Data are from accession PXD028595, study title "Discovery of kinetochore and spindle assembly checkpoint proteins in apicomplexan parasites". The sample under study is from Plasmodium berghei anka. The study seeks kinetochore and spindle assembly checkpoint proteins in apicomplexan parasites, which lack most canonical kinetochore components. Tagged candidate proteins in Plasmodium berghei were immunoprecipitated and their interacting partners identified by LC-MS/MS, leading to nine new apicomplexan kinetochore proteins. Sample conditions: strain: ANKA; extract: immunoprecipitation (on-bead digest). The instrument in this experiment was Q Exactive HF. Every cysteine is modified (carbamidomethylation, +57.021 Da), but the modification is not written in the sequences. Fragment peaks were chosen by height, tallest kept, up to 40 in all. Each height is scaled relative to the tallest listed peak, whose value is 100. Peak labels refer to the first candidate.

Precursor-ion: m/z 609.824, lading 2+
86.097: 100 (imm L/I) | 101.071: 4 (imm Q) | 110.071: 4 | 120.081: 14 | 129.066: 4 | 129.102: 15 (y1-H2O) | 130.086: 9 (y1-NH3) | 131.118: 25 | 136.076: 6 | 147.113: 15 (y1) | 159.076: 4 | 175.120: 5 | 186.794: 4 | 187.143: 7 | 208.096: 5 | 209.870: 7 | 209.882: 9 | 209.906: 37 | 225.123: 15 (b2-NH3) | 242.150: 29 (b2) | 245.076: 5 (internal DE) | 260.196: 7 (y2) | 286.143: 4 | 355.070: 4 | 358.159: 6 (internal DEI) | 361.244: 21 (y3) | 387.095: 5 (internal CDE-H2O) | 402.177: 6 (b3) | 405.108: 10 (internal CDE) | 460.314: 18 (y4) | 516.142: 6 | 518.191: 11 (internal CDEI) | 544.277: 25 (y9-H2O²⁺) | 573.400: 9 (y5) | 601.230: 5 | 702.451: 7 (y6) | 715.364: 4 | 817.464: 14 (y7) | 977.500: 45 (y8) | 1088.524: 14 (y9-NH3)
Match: IQCDEIVTLK, probability 99%
Mods: only the fixed ones; Chemical formula: C52H91N13O18S; Share of listed intensity explained: 72%; Backbone bonds with an ion: 8 of 9; Order not fixed by the main ion series: I1-Q2